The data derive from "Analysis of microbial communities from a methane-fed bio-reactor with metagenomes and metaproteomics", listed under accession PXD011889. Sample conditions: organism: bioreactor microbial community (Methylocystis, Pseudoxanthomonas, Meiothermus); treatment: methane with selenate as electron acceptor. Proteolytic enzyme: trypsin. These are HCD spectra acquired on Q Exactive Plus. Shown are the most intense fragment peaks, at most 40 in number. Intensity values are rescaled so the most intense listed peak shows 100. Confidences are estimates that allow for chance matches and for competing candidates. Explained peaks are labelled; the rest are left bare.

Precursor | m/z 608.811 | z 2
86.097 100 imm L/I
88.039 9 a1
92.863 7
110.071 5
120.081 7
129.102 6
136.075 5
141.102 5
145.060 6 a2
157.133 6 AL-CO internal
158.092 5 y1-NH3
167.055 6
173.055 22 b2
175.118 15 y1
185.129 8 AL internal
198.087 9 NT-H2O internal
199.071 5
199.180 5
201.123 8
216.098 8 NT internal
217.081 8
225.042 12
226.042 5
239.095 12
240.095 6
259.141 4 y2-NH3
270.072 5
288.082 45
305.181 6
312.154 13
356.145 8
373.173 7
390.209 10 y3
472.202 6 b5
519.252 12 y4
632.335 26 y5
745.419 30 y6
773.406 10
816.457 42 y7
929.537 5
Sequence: DGEVALLENTR
Assignment confidence: 99%
PTMs: none | Chemical formula: C50H85N15O20 | Calculated monoisotopic mass: 1215.6095 Da | Intensity explained: 61% | Bonds covered: 7 of 10 | Protein match: Phosphoglycerate kinase (pgk, A0ABX6EIU9) | Observed mass: 1215.607 Da | Order taken from the database: D1-G2, E3-V4, N9-T10